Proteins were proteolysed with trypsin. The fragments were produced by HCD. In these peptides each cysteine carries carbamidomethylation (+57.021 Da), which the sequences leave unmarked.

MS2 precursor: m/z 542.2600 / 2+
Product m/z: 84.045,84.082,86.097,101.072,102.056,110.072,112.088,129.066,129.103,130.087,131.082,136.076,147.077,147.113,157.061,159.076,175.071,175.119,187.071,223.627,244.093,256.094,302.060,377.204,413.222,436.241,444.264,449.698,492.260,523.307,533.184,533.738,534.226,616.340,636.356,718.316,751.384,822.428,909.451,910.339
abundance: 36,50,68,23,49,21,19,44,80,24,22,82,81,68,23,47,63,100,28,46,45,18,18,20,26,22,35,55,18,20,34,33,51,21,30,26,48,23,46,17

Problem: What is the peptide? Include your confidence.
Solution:
- SSSADSLSTTK, probability 0.99

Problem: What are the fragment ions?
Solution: a2 147.077; y1-H2O 129.103; y1 147.113; immonium L/I 86.097; b2 175.071; immonium K-NH3 84.082; y7 751.384; y9 909.451; b3-H2O 244.093; y6 636.356; y1-NH3 130.087; y8 822.428; b2-H2O 157.061; y4 436.241

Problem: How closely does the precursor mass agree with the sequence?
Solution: A theoretical m/z of 542.2619 puts the error at -3.4 ppm.